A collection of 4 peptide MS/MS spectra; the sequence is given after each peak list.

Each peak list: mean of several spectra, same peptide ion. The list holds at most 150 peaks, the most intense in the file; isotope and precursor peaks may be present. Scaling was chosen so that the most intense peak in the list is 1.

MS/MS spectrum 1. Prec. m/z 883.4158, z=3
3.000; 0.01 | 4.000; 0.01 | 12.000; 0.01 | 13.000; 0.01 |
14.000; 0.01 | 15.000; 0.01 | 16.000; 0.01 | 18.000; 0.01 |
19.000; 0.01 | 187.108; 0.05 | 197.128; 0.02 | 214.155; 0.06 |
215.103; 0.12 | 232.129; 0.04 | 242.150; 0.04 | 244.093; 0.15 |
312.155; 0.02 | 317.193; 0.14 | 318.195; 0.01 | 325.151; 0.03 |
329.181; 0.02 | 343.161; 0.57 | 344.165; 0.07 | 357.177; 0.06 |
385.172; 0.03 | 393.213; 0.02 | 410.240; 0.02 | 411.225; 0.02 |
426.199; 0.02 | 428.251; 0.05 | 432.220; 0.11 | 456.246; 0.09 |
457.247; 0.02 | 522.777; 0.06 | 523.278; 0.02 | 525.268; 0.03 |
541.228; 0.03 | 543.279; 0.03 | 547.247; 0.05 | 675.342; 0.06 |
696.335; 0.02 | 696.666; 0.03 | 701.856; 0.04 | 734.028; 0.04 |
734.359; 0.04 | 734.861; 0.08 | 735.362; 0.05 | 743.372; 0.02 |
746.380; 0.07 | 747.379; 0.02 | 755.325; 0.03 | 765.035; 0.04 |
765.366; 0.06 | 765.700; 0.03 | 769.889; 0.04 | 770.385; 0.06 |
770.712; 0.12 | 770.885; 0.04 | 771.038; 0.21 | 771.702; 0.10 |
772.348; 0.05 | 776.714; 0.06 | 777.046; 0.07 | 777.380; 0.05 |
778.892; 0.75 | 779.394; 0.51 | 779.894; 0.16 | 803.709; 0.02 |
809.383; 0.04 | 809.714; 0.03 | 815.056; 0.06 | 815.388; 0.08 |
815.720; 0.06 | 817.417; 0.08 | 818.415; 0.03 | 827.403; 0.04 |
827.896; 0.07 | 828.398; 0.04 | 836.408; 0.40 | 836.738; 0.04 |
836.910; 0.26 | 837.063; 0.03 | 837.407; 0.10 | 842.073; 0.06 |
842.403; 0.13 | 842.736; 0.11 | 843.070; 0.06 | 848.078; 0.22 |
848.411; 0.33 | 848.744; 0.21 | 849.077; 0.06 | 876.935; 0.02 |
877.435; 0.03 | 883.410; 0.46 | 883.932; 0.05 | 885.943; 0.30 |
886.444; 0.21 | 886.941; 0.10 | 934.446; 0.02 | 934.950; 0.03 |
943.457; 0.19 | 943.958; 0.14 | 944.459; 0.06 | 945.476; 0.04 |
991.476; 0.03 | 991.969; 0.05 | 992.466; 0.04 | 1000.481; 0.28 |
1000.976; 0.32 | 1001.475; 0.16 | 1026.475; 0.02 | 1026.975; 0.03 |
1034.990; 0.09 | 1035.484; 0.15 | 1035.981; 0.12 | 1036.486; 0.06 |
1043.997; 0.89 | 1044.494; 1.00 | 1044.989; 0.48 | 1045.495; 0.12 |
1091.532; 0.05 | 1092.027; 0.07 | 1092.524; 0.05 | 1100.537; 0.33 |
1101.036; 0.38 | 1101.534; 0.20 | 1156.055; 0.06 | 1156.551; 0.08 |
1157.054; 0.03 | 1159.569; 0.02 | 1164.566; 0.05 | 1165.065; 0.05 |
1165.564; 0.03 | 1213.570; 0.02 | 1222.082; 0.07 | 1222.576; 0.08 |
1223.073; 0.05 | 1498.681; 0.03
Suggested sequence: VDQLSNDVNAM(ox)R(carb)SDVQAAKDDAAR [firm, 99%]
Peaks accounted for:
a2 187.108
b2 215.103
y3 317.193
y3 13C 318.195
b3-H2O 325.151
int(QLS) 329.181
b3 343.161
b3 13C 344.165
int(DQL) 357.177
a4 428.251
y4 432.220
b4 456.246
b4 13C 457.247
y10++ 522.777
y10++ 13C 523.278
b5-H2O 525.268
b5 543.279
y5 547.247
y6 675.342
y7 746.380
y7 13C 747.379
b7-NH3 755.325
b7 772.348
y8 817.417
y8 13C 818.415
p+++ 883.410
y9 945.476
y11 1159.569

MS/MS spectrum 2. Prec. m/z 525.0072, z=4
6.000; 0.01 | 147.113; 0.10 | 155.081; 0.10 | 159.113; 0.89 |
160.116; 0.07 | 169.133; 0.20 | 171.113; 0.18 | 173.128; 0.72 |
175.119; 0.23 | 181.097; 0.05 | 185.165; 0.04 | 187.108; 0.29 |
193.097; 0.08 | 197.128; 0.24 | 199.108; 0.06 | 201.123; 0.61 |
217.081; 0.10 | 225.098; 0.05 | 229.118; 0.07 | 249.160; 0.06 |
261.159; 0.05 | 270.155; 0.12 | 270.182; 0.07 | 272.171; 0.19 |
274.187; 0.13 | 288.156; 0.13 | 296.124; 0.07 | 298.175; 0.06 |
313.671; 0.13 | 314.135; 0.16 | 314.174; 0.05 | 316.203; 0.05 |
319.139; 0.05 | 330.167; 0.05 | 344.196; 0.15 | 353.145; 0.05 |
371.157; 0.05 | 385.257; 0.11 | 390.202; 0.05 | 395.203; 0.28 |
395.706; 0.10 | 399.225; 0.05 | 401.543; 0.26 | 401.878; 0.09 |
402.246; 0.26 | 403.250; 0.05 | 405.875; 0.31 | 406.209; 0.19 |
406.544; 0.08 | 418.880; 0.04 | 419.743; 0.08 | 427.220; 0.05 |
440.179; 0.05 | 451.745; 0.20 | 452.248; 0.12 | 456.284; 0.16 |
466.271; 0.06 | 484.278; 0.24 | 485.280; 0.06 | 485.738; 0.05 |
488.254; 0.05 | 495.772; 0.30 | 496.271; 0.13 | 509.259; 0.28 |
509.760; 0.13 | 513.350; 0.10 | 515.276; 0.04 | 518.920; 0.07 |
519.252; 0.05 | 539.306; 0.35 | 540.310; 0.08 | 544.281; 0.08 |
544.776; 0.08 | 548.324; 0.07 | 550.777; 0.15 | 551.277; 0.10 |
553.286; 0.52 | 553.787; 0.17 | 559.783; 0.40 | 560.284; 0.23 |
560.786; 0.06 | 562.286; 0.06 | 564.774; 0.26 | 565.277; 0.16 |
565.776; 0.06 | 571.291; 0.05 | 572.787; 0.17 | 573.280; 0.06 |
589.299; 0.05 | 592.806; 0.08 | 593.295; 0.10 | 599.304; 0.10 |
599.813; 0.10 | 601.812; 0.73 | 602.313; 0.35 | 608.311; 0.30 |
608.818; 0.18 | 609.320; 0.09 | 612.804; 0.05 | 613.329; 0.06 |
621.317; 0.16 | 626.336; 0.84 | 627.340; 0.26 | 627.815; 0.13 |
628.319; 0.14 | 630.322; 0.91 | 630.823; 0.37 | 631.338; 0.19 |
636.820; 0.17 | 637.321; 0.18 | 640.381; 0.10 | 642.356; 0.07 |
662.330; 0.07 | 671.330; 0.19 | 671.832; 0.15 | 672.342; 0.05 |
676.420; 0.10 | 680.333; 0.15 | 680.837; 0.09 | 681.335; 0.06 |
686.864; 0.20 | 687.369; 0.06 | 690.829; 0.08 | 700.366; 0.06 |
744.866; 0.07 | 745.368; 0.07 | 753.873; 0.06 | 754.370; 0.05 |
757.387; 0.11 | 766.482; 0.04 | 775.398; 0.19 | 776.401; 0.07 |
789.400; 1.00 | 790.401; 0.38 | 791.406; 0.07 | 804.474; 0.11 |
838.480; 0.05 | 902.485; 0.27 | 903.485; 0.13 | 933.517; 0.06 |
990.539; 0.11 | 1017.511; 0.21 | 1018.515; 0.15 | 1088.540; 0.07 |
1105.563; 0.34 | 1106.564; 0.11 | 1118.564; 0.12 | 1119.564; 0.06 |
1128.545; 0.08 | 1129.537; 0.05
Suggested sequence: SVM(ox)T(carb)LFSGPTDIYSHQVR [firm, 99%]
Peaks accounted for:
int(GP) 155.081
a2 159.113
a2 13C 160.116
int(PT-CO) 171.113
y1 175.119
int(PT-H2O) 181.097
b2 187.108
int(PT) 199.108
int(DI-CO) 201.123
int(TD) 217.081
int(SH) 225.098
int(DI) 229.118
int(LF) 261.159
y4++ 270.155
y2 274.187
int(PTD-H2O) 296.124
y5++ 313.671
int(PTD) 314.135
y5++ 13C 314.174
int(TDI) 330.167
int(GPTD) 371.157
y6++ 395.203
y6++ 13C 395.706
y3 402.246
y3 13C 403.250
y10+++ 405.875
y10+++ 13C 406.209
y10+++ 13C2 406.544
int(PTDI) 427.220
y7++ 451.745
y7++ 13C 452.248
y8++ 509.259
y8++ 13C 509.760
y4 539.306
y4 13C 540.310
y9-H2O++ 550.777
y9-H2O++ 13C 551.277
y9++ 559.783
y9++ 13C 560.284
y9++ 13C2 560.786
y10-H2O++ 599.304
y10-H2O++ 13C 599.813
y10++ 608.311
y10++ 13C 608.818
y10++ 13C2 609.320
y5 626.336
y5 13C 627.340
y11-H2O++ 627.815
y11-H2O++ 13C 628.319
y11++ 636.820
y11++ 13C 637.321
y12-H2O++ 671.330
y12-H2O++ 13C 671.832
y12-H2O++ 13C2 672.342
y12++ 680.333
y12++ 13C 680.837
y12++ 13C2 681.335
y13-H2O++ 744.866
y13-H2O++ 13C 745.368
y13++ 753.873
y13++ 13C 754.370
y6 789.400
y6 13C 790.401
y6 13C2 791.406
y7 902.485
y7 13C 903.485
y8 1017.511
y8 13C 1018.515
y9 1118.564
y9 13C 1119.564

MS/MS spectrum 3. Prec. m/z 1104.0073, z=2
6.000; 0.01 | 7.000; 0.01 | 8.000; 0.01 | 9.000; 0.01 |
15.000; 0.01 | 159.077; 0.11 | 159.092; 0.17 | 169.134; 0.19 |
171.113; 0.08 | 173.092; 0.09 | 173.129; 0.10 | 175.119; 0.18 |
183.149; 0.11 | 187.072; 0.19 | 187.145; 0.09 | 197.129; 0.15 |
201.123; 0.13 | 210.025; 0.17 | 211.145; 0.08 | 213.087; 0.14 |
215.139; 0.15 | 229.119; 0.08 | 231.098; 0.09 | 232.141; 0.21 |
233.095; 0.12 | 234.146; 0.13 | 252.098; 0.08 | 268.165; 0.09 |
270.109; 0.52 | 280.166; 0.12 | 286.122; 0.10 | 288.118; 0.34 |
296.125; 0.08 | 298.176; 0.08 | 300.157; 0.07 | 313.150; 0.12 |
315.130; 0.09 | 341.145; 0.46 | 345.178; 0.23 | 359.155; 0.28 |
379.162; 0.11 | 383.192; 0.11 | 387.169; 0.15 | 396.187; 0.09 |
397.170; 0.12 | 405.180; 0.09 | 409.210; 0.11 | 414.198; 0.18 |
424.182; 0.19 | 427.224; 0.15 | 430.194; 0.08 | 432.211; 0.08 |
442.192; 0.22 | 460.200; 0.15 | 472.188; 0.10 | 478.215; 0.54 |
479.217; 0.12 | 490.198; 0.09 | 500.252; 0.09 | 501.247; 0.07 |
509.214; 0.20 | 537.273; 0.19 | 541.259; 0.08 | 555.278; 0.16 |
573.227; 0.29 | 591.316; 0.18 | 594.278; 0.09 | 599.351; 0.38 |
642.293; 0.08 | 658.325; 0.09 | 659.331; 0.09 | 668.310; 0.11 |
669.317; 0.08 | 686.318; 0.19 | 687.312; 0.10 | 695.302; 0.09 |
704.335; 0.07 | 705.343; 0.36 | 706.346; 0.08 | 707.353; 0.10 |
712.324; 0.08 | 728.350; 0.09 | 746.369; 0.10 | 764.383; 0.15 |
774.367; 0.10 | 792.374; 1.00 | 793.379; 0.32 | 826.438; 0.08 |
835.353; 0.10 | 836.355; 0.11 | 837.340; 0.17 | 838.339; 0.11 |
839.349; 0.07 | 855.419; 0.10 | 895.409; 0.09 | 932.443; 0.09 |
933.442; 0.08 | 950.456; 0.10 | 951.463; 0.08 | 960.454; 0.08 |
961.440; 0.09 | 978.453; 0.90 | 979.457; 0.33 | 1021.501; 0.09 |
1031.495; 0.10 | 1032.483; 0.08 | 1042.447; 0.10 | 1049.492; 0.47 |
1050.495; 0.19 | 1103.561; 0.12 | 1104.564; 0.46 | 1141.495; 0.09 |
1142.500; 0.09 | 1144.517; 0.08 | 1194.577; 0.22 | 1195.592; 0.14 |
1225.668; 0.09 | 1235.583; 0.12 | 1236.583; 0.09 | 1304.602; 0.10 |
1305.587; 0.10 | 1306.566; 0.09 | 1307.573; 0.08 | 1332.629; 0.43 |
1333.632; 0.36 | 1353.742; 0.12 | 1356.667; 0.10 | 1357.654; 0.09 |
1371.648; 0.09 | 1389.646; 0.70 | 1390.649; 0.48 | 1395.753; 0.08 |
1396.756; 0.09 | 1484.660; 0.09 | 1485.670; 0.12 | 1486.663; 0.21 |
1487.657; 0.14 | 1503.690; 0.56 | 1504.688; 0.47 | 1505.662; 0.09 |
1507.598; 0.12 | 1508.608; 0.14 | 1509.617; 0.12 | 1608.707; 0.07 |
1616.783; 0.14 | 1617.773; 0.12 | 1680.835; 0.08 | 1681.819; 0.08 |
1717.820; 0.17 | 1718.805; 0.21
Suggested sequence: GETAMTINGPWAWSNIDT(fo)SK [good, 85%]; else GETAMTINGPWAWSNIDTS(fo)K [speculative, 10%]
The peaks do not settle the modification site.
Peaks accounted for, taking the likeliest candidate:
a2 159.077
immonium W 159.092
int(TA) 173.092
b2 187.072
int(TI-CO) 187.145
int(TI-H2O) 197.129
int(ID-CO) 201.123
int(ET-H2O) 213.087
int(TI) 215.139
int(ID) 229.119
int(ET) 231.098
int(MT) 233.095
y2 234.146
b3-H2O 270.109
b3 288.118
b4-H2O 341.145
y3-H2O 345.178
b4 359.155
int(TAMT) 405.180
int(SNID) 430.194
y4-H2O 460.200
b5-H2O 472.188
y4 478.215
y4 13C 479.217
b5 490.198
int(WSNI) 501.247
int(PWAW) 541.259
b7-H2O 686.318
b7-H2O 13C 687.312
b7 704.335
y6 705.343
y6 13C 706.346
y7-H2O 774.367
y7 792.374
y7 13C 793.379
y17++ 960.454
y8 978.453
y8 13C 979.457
y9 1049.492
y9 13C 1050.495
b11-NH3 1141.495
b11-NH3 13C 1142.500
y10 1235.583
y10 13C 1236.583
y11 1332.629
y11 13C 1333.632
y12 1389.646
y12 13C 1390.649
b14-H2O 1484.660
b14-H2O 13C 1485.670
y13-NH3 1486.663
y13-NH3 13C 1487.657
y13 1503.690
y13 13C 1504.688
y14 1616.783
y14 13C 1617.773
y15 1717.820
y15 13C 1718.805

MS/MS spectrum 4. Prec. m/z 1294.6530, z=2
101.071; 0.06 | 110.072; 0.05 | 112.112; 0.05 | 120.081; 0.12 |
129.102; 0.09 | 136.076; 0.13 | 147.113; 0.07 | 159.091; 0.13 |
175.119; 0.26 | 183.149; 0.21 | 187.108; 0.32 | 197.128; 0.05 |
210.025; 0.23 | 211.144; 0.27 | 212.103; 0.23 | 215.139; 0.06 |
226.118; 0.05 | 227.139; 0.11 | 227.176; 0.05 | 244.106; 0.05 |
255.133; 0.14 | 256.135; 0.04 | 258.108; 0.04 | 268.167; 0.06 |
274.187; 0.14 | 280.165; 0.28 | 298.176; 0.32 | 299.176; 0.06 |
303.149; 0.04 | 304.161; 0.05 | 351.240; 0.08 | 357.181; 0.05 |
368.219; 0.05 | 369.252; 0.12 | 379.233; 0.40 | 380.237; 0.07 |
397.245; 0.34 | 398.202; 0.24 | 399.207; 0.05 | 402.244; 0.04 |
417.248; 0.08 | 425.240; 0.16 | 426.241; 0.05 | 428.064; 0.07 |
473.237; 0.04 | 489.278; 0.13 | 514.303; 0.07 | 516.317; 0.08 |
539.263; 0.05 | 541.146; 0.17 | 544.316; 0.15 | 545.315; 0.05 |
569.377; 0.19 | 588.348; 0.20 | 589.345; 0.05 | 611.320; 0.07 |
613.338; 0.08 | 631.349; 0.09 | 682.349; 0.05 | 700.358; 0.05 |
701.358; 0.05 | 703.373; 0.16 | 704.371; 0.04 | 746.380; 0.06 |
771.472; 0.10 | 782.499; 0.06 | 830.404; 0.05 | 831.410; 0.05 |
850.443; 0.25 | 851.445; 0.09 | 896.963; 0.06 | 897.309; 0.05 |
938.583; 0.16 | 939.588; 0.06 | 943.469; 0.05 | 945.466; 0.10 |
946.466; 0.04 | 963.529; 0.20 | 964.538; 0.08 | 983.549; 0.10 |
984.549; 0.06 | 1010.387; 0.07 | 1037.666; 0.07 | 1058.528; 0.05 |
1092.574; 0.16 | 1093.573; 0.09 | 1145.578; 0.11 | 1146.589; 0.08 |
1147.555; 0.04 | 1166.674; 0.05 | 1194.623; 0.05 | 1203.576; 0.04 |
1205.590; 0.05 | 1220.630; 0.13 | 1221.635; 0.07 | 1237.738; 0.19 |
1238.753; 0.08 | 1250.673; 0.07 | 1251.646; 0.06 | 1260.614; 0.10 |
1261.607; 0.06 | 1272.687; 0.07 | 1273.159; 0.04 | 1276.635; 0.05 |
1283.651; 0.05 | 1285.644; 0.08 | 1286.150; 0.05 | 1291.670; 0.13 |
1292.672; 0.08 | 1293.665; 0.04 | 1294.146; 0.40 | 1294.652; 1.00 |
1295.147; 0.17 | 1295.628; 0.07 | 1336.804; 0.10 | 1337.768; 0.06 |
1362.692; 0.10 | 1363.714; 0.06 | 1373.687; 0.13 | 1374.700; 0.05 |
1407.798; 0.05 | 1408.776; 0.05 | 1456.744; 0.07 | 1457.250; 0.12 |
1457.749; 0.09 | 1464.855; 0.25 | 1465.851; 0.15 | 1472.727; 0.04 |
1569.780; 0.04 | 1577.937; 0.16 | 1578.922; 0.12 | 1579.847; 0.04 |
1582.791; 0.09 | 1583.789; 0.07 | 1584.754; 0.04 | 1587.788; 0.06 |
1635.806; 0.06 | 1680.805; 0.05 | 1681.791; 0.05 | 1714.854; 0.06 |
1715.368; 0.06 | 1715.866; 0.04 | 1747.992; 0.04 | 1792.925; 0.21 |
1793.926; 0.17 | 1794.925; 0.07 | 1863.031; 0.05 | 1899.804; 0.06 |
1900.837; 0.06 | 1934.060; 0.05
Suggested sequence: ELAGWMC(myr)DVLDSINDEAVIER [good, 90%]
Peaks accounted for:
immonium W 159.091
y1 175.119
a2 215.139
y2 304.161
y3 417.248
y4 516.317
b5-H2O 539.263
y7 831.410
y8 945.466
y8 13C 946.466
y9 1058.528
y10 1145.578
y10 13C 1146.589
y11 1260.614
y11 13C 1261.607
p-H2O++ 1285.644
p-H2O++ 13C 1286.150
p++ 1294.652
p++ 13C 1295.147
p++ 13C2 1295.628
y12 1373.687
y12 13C 1374.700
y14-H2O 1569.780
y14 1587.788

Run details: The sample originates from Escherichia coli. The fragments were produced by HCD.